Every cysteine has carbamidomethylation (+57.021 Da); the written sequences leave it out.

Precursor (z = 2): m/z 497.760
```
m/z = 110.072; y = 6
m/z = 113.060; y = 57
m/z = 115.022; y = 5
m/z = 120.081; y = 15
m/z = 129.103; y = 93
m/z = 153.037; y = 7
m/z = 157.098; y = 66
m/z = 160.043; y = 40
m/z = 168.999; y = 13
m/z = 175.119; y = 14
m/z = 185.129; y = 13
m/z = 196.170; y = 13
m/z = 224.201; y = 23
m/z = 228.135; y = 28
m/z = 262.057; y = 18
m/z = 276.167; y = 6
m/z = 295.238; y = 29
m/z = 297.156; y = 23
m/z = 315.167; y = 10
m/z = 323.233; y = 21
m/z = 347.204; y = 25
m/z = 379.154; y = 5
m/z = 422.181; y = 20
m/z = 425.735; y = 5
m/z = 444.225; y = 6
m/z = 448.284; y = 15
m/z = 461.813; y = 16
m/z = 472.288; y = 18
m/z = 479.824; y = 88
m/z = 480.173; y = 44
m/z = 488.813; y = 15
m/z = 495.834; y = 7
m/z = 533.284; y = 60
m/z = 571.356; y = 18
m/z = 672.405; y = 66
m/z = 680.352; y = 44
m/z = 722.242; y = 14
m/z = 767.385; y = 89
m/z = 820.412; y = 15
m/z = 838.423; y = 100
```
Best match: (carb)-IASFWATR [very strong]
PTMs: carbamylation on the N-terminus
Molecular formula: C46H67N13O12
Monoisotopic mass: 993.5032 Da
Bond coverage: 7 of 7
Species: Homo sapiens
Neutral mass: 993.505 Da
Order not shown by the fragments: none
Fragment ions: {"120.081": "immonium F", "129.103": "a1", "157.098": "b1", "175.119": "y1", "228.135": "b2", "276.167": "y2", "297.156": "b3-H2O", "315.167": "b3", "347.204": "y3", "444.225": "b4-H2O", "533.284": "y4", "680.352": "y5", "767.385": "y6", "838.423": "y7"}

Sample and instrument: The sample was sourced from Homo sapiens. Recorded for this sample: strain: U2OS; material: cells; method: Q Exactive HF; fraction: F6. Digestion of the proteins employed trypsin. Fragmentation used: HCD.